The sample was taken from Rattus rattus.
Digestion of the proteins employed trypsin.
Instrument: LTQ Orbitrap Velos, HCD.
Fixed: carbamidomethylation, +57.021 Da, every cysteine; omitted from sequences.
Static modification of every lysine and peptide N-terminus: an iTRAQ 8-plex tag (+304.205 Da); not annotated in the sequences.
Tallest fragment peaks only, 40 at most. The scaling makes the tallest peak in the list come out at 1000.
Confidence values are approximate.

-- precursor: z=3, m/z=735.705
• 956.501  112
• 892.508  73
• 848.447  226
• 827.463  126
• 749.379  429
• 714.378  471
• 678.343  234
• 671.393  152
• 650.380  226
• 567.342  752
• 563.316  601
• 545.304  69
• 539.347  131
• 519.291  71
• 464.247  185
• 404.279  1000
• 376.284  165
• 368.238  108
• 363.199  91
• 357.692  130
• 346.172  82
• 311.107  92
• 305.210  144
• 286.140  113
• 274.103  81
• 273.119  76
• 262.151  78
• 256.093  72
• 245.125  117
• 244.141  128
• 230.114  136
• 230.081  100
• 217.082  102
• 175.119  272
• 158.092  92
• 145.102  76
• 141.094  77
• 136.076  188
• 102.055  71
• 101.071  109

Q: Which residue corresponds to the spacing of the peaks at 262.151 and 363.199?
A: For a gap of 101.048, the match is threonine (T), with residue mass 101.048.

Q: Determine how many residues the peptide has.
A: Its length is 17 residues.

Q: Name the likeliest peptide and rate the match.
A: VYM[Oxidation]LEGDTQVADVTTSR - 99%

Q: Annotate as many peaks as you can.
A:
- b1, 404.279
- b2, 567.342
- y5, 563.316
- b3, 714.378
- y7, 749.379
- y1, 175.119
- y6, 678.343
- y8, 848.447
- b3-CH4SO, 650.380
- immonium Y, 136.076
- y4, 464.247
- a1, 376.284
- tag ion, 305.210
- internal-TQ, 230.114
- a2, 539.347
- y2-H2O, 244.141
- b4, 827.463
- y2-NH3, 245.125
- internal-VAD, 286.140
- b5, 956.501
- immonium Q, 101.071
- internal-DT, 217.082
- internal-YM[Oxidation], 311.107
- y1-NH3, 158.092
- y3, 363.199
- y3-NH3, 346.172
- internal-GDT, 274.103
- y2, 262.151
- b5-CH4SO, 892.508
- internal-GDT-H2O, 256.093
- immonium E, 102.055
- y5-H2O, 545.304

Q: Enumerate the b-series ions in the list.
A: b1, b2, b3, b4 and b5.